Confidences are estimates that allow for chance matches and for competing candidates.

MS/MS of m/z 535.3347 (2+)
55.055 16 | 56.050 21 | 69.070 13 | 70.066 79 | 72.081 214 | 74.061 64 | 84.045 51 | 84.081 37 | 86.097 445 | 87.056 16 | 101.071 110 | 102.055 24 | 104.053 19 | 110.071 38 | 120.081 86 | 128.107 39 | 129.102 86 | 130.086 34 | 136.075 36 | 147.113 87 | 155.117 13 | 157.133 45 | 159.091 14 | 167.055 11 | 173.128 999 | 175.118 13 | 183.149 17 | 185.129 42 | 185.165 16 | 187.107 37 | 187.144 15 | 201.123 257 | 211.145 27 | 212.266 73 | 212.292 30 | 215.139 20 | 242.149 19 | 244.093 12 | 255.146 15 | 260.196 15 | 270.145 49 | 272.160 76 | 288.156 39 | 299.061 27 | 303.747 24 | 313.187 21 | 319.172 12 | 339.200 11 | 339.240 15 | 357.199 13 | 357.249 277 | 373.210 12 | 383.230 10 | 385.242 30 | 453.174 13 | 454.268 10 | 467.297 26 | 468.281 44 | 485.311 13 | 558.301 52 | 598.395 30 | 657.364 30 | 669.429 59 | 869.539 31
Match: TVSLALQPLK 0.99
Precursor error: +0.5 ppm
Explained intensity: 82%
Backbone bonds with an ion: 8 of 9
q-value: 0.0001
Measured neutral mass: 1068.655 Da
Order not fixed by the main ion series: T1-V2
Assignments:
a2: 173.128
Imm-L/I: 86.097
y3: 357.249
b2: 201.123
Imm-V: 72.081
Imm-Q: 101.071
y1: 147.113
y1-H2O: 129.102
Imm-P: 70.066
internal SLA: 272.160
a1: 74.061
y6: 669.429
Imm-Q-NH3: 84.045
b3-H2O: 270.145
internal LA-CO: 157.133
y4-NH3: 468.281
internal LA: 185.129
b3: 288.156
internal VS: 187.107
Imm-K-NH3: 84.081
y1-NH3: 130.086
y8: 869.539
y5: 598.395
internal SLAL: 385.242
internal PL: 211.145
y4-H2O: 467.297
internal ALQ: 313.187
internal LQ: 242.149
internal PL-CO: 183.149
y2: 260.196
y3-H2O: 339.240
y4: 485.311
internal LQP: 339.200
b4-H2O: 383.230
b5-H2O: 454.268

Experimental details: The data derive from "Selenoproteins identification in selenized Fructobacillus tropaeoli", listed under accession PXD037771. The sample was prepared from Fructobacillus tropaeoli. The proteins had been digested by trypsin. Spectra were recorded on Q Exactive HF using HCD fragmentation.